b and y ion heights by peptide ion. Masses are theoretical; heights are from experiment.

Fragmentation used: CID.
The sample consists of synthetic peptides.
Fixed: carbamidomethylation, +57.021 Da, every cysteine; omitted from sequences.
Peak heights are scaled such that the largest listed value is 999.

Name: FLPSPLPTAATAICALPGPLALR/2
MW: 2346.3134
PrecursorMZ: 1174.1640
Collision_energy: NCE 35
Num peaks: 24
626.398 20 y6
655.381 30 b6
723.451 340 y7
836.535 60 y8
846.977 10 y17++
907.572 40 y9
924.519 10 b9
952.045 80 y19++
995.556 30 b10
1044.088 999 y21++
1067.603 100 y10
1096.604 20 b11
1100.630 20 y22++
1180.687 60 y11
1251.724 40 y12
1280.725 30 b13
1352.772 60 y13
1423.809 50 y14
1440.755 10 b14
1494.846 20 y15
1511.793 20 b15
1624.877 110 b16
1692.947 140 y17
1903.083 20 y19

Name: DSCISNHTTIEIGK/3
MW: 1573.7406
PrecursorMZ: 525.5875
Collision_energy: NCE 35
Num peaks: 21
203.066 60 b2
204.134 10 y2
317.218 40 y3
363.097 100 b3
446.261 40 y4
449.753 80 y8++
458.185 400 b8++
476.181 90 b4
506.775 120 y9++
508.709 40 b9++
550.291 999 y10++
559.345 80 y5
563.213 10 b5
565.251 10 b10++
606.833 949 y11++
629.772 20 b11++
660.393 40 y6
686.848 929 y12++
714.825 10 b13++
730.364 20 y13++
761.440 30 y7

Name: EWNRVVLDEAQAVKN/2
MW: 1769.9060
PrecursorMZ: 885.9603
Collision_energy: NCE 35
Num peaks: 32
261.156 59 y2
316.129 15 b2
360.224 88 y3
431.261 59 y4
543.793 44 y10++
559.320 44 y5
571.285 88 b9++
586.273 88 b4
593.327 44 y11++
606.804 118 b10++
630.357 191 y6
671.378 250 y12++
685.342 118 b5
706.352 735 b12++
728.399 103 y13++
755.886 309 b13++
759.400 529 y7
784.410 367 b6
819.934 691 b14++
821.439 279 y14++
874.427 118 y8
897.494 235 b7
987.511 103 y9
1012.521 867 b8
1086.579 59 y10
1141.564 323 b9
1185.647 29 y11
1212.601 235 b10
1340.659 294 b11
1341.749 118 y12
1411.696 397 b12
1510.765 999 b13

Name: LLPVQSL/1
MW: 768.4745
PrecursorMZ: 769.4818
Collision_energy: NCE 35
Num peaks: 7
324.228 529 b3
347.193 150 y3
423.297 569 b4
446.261 110 y4
551.355 999 b5
638.387 679 b6
656.398 100 y6

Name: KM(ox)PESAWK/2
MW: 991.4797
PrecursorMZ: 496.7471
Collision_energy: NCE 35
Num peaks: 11
276.138 222 b2
330.655 20 b6++
333.192 71 y2
404.229 30 y3
423.694 101 b7++
432.700 172 y7++
491.261 91 y4
660.302 81 b6
717.357 999 y6
846.381 172 b7
864.392 394 y7

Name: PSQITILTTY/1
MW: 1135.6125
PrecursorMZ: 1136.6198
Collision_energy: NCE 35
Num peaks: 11
426.235 321 b4
497.261 36 y4
527.282 214 b5
610.345 161 y5
640.366 642 b6
711.392 89 y6
753.451 999 b7
824.476 196 y7
854.498 571 b8
952.535 18 y8
955.546 606 b9

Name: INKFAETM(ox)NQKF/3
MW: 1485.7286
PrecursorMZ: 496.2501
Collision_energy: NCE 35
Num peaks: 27
166.086 130 y1
228.134 60 b2
268.645 10 y4++
294.181 80 y2
342.163 50 y5++
352.192 30 b6++
356.229 40 b3
392.687 170 y6++
402.716 30 b7++
422.240 110 y3
457.208 80 y7++
476.234 90 b8++
503.298 20 b4
533.255 30 b9++
536.283 150 y4
566.261 80 y9++
574.335 80 b5
597.285 90 b10++
630.308 569 y10++
661.332 460 b11++
683.318 80 y5
687.330 999 y11++
703.377 100 b6
784.366 60 y6
804.425 30 b7
913.408 10 y7
1193.562 10 b10

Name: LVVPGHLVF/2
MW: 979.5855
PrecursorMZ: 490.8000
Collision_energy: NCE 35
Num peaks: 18
166.086 90 y1
213.160 579 b2
265.155 20 y2
312.228 360 b3
335.190 20 y6++
358.726 20 b7++
378.239 20 y3
384.724 340 y7++
408.261 240 b8++
409.281 30 b4
434.258 20 y8++
466.302 10 b5
603.361 30 b6
669.372 999 y6
716.445 30 b7
768.440 679 y7
815.514 230 b8
867.509 10 y8

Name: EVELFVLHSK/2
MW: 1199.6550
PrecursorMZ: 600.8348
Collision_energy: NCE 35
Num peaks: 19
229.118 80 b2
234.145 140 y2
358.161 150 b3
371.204 260 y3
422.258 80 y7++
471.245 80 b4
484.288 490 y4
486.779 260 y8++
527.782 10 b9++
536.313 130 y9++
583.356 999 y5
618.313 70 b5
717.382 120 b6
730.425 799 y6
830.466 90 b7
843.509 340 y7
967.525 150 b8
972.551 400 y8
1054.557 50 b9

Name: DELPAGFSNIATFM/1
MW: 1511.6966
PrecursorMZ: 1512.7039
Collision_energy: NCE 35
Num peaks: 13
696.339 10 y6
730.341 30 b7
783.371 40 y7
817.373 20 b8
930.439 20 y8
931.416 50 b9
987.460 50 y9
1044.500 460 b10
1115.537 250 b11
1155.550 659 y11
1216.584 330 b12
1268.634 170 y12
1363.653 999 b13

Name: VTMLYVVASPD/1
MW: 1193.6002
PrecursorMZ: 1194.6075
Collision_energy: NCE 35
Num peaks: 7
608.311 67 b5
707.380 183 b6
806.448 233 b7
863.451 17 y8
877.485 316 b8
964.517 999 b9
1061.570 33 b10

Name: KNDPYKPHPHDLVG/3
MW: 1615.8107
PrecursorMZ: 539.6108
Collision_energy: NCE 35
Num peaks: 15
175.108 30 y2
358.172 90 b3
490.751 30 b8++
500.272 80 y9++
607.807 40 b10++
618.288 20 b5
630.330 110 y11++
637.330 30 y6
665.320 100 b11++
687.844 20 y12++
721.862 999 b12++
744.865 100 y13++
746.383 20 b6
771.397 30 b13++
871.442 20 y8